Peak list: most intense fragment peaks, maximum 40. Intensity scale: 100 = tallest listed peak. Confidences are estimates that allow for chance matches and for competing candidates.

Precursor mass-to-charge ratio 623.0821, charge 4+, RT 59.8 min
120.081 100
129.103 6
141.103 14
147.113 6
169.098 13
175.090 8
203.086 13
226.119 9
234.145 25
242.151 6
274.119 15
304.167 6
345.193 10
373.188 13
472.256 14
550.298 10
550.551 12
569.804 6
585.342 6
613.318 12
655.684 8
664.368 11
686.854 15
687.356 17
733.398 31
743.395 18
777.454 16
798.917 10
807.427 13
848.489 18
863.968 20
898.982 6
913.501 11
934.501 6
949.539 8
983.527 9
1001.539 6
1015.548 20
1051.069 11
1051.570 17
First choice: GSFPAGFVLQLFSHTQLRGPDSK [99%]
Precursor error: +5.2 ppm | Share of listed intensity explained: 83% | Cleavages seen: 14 of 22 | From protein: Spindlin interactor and repressor of chromatin-binding protein (SPINDOC, Q9BUA3) | Location: 268-290 | Measured neutral mass: 2488.299 Da | Residues whose order the peaks leave open: G1-F3, G6-F7, T15-P20
Assigned peaks:
mz,ion
120.081,Imm-F
129.103,y1-H2O
141.103,int. PA-CO
147.113,y1
169.098,int. PA
175.090,y3²⁺
226.119,int. PAG
234.145,y2
242.151,int. LQ
274.119,b3-H2O
304.167,int. GFV
373.188,int. FPAG
472.256,int. PAGFV
550.298,y20⁴⁺
550.551,y20⁴⁺ isotope
569.804,y10²⁺
585.342,int. PAGFVL
613.318,y11²⁺
686.854,y12²⁺
687.356,y12²⁺ isotope
733.398,y20³⁺
743.395,y13²⁺
798.917,y14-NH3²⁺
807.427,y14²⁺
863.968,y15²⁺
913.501,y16²⁺
983.527,y9-H2O
1001.539,y9
1015.548,y18²⁺
1051.069,y19²⁺
1051.570,y19²⁺ isotope

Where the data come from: The material is from Homo sapiens. These are HCD spectra.